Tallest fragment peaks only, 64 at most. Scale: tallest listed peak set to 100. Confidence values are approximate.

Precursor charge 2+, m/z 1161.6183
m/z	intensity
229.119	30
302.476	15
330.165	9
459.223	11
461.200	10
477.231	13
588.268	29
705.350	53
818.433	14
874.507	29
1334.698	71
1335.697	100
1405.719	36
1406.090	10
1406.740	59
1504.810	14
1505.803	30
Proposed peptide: DIFTEVIVAPSFEPAALEVFK (fairly high)
PTMs: none
Formula: C111H168N22O32
Calculated monoisotopic mass: 2321.2195 Da
Intensity explained: 77%
Bonds covered: 7 of 20
Protein: Bifunctional phosphoribosylaminoimidazolecarboxamide formyltransferase/IMP cyclohydrolase (purH, A0ACD4B8Z2)
Residues the ladder does not order: D1-I2, F3-T4, E5-V6, P10-E13, P14-K21
Assignments:
229.119	30	b2
302.476	15	?
330.165	9	internal TEV
459.223	11	b4-H2O
461.200	10	?
477.231	13	b4
588.268	29	b5-H2O
705.350	53	b6
818.433	14	b7
874.507	29	y8
1334.698	71	y12
1335.697	100	y12 isotope
1405.719	36	y13
1406.090	10	?
1406.740	59	?
1504.810	14	y14
1505.803	30	?

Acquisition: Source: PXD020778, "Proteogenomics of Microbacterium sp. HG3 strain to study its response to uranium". Species sampled: Microbacterium sp. The sample: strain: HG3. The peptides result from digestion with trypsin. The data come from Q Exactive HF.